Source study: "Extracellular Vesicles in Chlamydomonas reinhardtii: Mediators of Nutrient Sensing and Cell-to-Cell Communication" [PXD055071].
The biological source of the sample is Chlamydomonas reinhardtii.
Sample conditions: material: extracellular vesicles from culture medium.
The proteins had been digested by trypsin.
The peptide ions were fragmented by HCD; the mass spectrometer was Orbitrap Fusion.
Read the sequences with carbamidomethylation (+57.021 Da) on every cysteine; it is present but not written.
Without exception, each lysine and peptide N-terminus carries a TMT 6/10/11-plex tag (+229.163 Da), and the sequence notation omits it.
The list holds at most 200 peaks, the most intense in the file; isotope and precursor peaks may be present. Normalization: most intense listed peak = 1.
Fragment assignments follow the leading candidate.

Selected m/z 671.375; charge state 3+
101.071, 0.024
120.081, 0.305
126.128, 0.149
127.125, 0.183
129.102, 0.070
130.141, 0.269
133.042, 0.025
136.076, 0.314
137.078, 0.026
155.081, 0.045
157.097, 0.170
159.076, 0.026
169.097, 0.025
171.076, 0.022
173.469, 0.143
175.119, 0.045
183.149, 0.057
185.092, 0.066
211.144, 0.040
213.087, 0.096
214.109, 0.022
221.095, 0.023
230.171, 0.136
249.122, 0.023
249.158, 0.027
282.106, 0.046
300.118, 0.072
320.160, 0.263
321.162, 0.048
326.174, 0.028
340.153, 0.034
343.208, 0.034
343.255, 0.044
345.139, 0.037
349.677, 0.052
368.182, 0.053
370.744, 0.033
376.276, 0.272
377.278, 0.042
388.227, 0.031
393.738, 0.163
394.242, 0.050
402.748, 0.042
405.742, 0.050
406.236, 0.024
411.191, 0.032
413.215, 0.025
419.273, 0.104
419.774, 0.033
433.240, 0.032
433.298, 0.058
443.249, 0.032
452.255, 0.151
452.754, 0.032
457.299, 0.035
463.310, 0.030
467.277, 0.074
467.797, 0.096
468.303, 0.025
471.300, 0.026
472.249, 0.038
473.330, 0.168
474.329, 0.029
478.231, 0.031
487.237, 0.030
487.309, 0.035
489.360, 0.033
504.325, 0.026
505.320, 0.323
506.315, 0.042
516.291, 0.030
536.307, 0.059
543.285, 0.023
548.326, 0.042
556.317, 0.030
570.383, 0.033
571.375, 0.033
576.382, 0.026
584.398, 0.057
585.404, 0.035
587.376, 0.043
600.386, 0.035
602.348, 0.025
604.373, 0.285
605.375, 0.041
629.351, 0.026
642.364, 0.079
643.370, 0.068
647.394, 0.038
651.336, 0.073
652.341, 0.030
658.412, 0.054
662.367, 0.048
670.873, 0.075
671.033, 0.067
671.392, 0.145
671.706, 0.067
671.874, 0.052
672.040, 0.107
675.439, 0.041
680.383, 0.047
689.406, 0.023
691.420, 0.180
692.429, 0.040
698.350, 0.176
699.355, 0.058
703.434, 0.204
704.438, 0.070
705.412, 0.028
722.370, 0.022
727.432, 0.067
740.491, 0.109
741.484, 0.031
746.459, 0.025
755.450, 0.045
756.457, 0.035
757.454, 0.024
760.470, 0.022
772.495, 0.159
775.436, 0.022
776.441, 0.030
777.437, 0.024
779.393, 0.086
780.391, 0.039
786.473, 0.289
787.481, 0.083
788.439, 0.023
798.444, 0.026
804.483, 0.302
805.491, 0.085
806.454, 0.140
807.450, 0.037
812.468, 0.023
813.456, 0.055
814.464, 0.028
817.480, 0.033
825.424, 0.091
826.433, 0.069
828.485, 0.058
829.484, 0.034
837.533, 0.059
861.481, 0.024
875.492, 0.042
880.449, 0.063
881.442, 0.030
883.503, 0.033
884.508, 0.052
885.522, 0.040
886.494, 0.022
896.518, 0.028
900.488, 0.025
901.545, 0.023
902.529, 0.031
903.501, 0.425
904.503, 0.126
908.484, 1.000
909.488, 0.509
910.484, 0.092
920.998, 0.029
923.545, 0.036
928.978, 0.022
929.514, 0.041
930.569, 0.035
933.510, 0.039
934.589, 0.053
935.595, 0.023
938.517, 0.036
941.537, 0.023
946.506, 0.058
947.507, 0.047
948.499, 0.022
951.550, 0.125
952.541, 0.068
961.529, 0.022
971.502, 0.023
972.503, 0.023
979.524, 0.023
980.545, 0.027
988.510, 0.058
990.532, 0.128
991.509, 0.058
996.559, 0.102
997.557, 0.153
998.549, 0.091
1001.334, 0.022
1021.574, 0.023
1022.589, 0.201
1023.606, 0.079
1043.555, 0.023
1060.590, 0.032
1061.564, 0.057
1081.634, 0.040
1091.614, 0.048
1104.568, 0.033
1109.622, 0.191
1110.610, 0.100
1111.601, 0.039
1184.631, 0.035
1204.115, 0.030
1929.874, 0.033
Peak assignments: 376.28 [y1+], 505.32 [y2+], 691.42 [y4+], 806.45 [y5+], 903.50 [y6+], 452.26 [y6++], 990.53 [y7+], 1061.56 [y8+], 457.30 [b3+], 604.37 [b4+], 703.43 [b5+], 804.48 [b6+], 951.55 [b7+], 1022.59 [b8+], 1109.62 [b9+], 487.31 [y2-H2O+], 788.44 [y5-H2O+], 443.25 [y6-H2O++], 1043.56 [y8-H2O+], 786.47 [b6-H2O+], 1091.61 [b9-H2O+], 675.44 [a5+], 1081.63 [a9+], 300.12 [int SPD], 320.16 [int TFA], 120.08 [F immonium], 230.17 [tag ion], 126.13 [reporter], 127.13 [reporter], 130.14 [reporter], 321.16 [int TFA isotope], 377.28 [y1+ isotope], 452.75 [y6++ isotope], 605.38 [b4+ isotope], 692.43 [y4+ isotope], 704.44 [b5+ isotope], 787.48 [b6-H2O+ isotope], 805.49 [b6+ isotope], 807.45 [y5+ isotope], 904.50 [y6+ isotope]
Putative peptide: GIGFVTFASPDSVEK, probability 98%
PTMs: only the fixed ones
Molecular formula: C87[13C]8H148N18[15N]2O27
Share of listed intensity explained: 37%
Bonds covered: 11 of 14
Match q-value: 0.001
Taxon: Chlamydomonas reinhardtii
Residues whose order the peaks leave open: G1-G3, S12-V13